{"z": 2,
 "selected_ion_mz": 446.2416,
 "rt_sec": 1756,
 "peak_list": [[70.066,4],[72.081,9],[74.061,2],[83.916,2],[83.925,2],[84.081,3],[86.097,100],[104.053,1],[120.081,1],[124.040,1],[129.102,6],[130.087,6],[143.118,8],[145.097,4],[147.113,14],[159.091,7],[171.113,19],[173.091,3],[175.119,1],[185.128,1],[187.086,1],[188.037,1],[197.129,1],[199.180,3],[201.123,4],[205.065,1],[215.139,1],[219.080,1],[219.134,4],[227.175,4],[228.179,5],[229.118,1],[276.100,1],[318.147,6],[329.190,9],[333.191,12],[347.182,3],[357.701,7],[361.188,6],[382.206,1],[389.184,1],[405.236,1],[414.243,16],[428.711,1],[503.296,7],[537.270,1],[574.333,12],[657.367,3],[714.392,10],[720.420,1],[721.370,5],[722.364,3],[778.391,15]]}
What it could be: {"LGM(+15.99)AGLWK": "very high"}
Formula: C41H66N10O10S; Precursor mass error: +0.3 ppm; Matched intensity: 79%; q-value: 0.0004; Protein match: Phosphate carrier protein, mitochondrial (PSYICH_LOCUS10492, A0A9P0CVK1); Species: Psylliodes chrysocephalus; Measured neutral mass: 890.469 Da
Annotated peaks: 147.113: y1 | 333.191: y2 | 503.296: y4 | 574.333: y5 | 721.370: y6 | 361.188: y6^2+ | 778.391: y7 | 171.113: b2 | 318.147: b3 | 389.184: b4 | 129.102: y1-H2O | 130.087: y1-NH3 | 657.367: y6-CH4SO | 329.190: y6-CH4SO^2+ | 714.392: y7-CH4SO | 382.206: b5-CH4SO | 143.118: a2 | 414.243: precursor-CH4SO^2+ | 205.065: int. GM(+15.99) | 219.080: int. M(+15.99)A | 276.100: int. GM(+15.99)A | 84.081: immonium K-NH3 | 86.097: immonium L/I | 104.053: immonium M | 159.091: immonium W

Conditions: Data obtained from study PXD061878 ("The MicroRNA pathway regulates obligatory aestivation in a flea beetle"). The sample was prepared from Psylliodes chrysocephalus. Conditions of this sample: material: whole body, adult females (pool of 4). The proteins had been digested by trypsin. Instrument: Q Exactive, HCD.